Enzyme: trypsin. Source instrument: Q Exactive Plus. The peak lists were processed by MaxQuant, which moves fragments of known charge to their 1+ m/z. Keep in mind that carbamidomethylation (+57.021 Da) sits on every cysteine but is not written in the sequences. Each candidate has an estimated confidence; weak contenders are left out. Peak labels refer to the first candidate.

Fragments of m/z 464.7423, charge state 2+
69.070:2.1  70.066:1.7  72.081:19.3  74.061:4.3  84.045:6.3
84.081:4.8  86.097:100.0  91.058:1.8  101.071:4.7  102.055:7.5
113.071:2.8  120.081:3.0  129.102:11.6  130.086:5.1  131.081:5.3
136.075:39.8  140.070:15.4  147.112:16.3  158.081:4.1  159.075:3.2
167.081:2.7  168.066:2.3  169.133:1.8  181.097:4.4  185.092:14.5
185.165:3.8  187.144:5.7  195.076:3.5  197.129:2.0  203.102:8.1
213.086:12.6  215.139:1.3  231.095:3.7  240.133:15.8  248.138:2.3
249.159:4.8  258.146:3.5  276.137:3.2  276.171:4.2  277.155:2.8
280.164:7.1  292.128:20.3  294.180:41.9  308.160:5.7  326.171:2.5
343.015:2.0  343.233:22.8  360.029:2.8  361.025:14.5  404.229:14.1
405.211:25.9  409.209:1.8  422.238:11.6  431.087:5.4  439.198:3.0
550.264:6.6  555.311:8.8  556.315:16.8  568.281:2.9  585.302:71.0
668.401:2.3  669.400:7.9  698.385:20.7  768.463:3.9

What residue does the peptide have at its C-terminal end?
The residue is lysine (K).

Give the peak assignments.
y1 = 147.112; y2 = 294.180; y3 = 422.238; y4 = 585.302; y5 = 698.385; b2 = 231.095; y1-H2O = 129.102; y1-NH3 = 130.086; y2-H2O = 276.171; y2-NH3 = 277.155; y3-H2O = 404.229; y3-NH3 = 405.211; b2-H2O = 213.086; b3-H2O = 326.171; a1 = 102.055; a2 = 203.102; TI-CO internal = 187.144; TI-H2O internal = 197.129; TI internal = 215.139; YQ internal = 292.128; YQF internal = 439.198; imm. T = 74.061; imm. E-H2O = 84.045; imm. K-NH3 = 84.081; imm. L/I = 86.097; imm. Q = 101.071; imm. F = 120.081; imm. Y = 136.075

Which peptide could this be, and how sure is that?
{"ETIYQFK": 0.99}

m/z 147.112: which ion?
The ion observed at m/z 147.112 is y1. It represents the last residue (K), charge 1+.

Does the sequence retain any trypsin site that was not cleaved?
No missed sites.